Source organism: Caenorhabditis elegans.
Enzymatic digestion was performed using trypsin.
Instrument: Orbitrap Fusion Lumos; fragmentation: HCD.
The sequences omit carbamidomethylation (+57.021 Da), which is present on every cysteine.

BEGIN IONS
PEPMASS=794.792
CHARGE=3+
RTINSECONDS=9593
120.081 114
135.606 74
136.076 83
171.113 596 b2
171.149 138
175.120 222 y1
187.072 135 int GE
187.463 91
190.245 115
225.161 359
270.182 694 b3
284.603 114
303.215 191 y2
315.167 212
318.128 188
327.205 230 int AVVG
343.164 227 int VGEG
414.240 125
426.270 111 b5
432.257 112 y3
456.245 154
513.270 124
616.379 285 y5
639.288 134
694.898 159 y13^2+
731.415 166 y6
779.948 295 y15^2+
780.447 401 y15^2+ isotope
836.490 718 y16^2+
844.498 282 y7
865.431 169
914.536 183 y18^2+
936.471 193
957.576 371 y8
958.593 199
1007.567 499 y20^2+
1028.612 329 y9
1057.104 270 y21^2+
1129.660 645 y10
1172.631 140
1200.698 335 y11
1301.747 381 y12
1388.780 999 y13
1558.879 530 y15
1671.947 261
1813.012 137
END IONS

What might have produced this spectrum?
VAVVGEGVIGLSTATAILDLAEKR
Probability: 99%
Alternatives: n/a

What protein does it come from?
D-aspartate oxidase 3 (ddo-3, O01739), residues 20 to 43.